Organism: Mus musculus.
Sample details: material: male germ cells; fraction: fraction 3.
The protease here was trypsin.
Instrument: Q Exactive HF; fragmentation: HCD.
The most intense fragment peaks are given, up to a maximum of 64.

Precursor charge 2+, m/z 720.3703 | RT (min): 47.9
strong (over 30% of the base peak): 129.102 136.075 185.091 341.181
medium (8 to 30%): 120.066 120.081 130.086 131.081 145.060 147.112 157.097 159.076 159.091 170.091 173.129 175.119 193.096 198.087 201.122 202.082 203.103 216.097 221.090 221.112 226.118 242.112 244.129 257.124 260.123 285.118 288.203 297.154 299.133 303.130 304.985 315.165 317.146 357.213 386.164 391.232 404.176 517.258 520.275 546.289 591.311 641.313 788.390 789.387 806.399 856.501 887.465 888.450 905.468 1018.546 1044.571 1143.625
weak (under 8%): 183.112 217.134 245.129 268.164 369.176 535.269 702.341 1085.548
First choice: KDLYANTVLSGGTT
ID confidence: 99%
Not ruled out: nothing close
Chemical formula: C62H102N16O23
Calculated monoisotopic mass: 1438.7304 Da
Precursor mass error: -3.0 ppm
Matched intensity: 45%
Cleavages seen: 9 of 13
Termini: one end was not made by the enzyme
Interpreted peaks: {"y1": 120.066, "y2": 221.112, "y6": 535.269, "b2": 244.129, "b3": 357.213, "b4": 520.275, "b5": 591.311, "b7": 806.399, "b8": 905.468, "b9": 1018.546, "y2-H2O": 203.103, "y3-H2O": 260.123, "y4-H2O": 317.146, "y5-H2O": 404.176, "y6-H2O": 517.258, "b2-H2O": 226.118, "b7-H2O": 788.390, "b7-NH3": 789.387, "b8-H2O": 887.465, "b8-NH3": 888.450, "internal GGT-H2O": 198.087, "internal SGG": 202.082, "internal GGT": 216.097, "internal NTV-H2O": 297.154, "internal SGGT": 303.130, "internal NTV": 315.165, "imm(Y)": 136.075}